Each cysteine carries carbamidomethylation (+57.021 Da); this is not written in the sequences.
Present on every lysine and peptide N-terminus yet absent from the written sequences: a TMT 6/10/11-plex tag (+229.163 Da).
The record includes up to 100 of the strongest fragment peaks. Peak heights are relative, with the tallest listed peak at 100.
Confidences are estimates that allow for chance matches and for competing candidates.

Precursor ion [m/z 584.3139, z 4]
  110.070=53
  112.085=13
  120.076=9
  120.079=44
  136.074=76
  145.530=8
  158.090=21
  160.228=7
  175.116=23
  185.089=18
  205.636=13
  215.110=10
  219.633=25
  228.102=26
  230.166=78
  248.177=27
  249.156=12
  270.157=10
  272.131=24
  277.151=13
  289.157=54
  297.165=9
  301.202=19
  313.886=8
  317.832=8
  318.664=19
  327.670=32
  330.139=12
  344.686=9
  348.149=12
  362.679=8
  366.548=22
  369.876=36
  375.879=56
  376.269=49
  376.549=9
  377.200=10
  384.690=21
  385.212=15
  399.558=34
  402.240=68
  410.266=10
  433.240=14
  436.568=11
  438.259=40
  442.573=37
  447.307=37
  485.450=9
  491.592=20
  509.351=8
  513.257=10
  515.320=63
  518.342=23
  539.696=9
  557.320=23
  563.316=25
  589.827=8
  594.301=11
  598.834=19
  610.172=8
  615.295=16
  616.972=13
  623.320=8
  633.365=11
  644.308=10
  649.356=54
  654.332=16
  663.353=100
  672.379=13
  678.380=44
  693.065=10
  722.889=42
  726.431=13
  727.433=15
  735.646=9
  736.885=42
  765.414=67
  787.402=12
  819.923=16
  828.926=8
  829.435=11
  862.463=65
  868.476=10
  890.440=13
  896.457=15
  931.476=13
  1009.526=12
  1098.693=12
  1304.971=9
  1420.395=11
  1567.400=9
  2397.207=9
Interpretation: AHTDNKAEFPSYLLGGR
Est. probability: 99%
Other contenders: n/a
PTMs: only the fixed ones
Molecular formula: C99[13C]8H166N26[15N]2O30
Monoisotopic mass: 2333.2534 Da
Error: -11.5 ppm
Bond coverage: 15 of 16
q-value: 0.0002
Source protein: Nipped-B-like protein (Nipbl, Q6KCD5)
Protein positions: 927-943
Protein's organism: Mus musculus
Neutral mass: 2333.226 Da
Residues the ladder does not order: none
Ions assigned:
663.353 → b8++
230.166 → intact tag
136.074 → imm(Y)
402.240 → y4
765.414 → y7
862.463 → y8
515.320 → y5
375.879 → b6+++
289.157 → y3
110.070 → imm(H)
678.380 → y6
120.079 → imm(F)
736.885 → b9++
438.259 → b2
442.573 → b8+++
399.558 → b7+++
327.670 → b4++
563.316 → b6++
219.633 → b2++
272.131 → y3-NH3
175.116 → y1
158.090 → y1-NH3
384.690 → b5++
491.592 → b9+++
598.834 → b7++
318.664 → b4-H2O++
301.202 → b1
185.089 → int. PS
819.923 → b11-H2O++
654.332 → b4
385.212 → y4-NH3
112.085 → imm(R-NH3)
672.379 → int. NKAE
277.151 → int. YL
249.156 → int. YL-CO
330.139 → int. AEF-H2O
1009.526 → y9
348.149 → int. AEF
829.435 → b11++ M+1
410.266 → a2
215.110 → y2-NH3
270.157 → b3++
589.827 → b7-H2O++
828.926 → b11++

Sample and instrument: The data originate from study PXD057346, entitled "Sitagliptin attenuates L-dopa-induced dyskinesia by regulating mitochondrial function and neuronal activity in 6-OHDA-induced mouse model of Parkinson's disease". The biological material was derived from Mus musculus. The peptides result from digestion with trypsin. Run on Orbitrap Exploris 240, fragmented with HCD.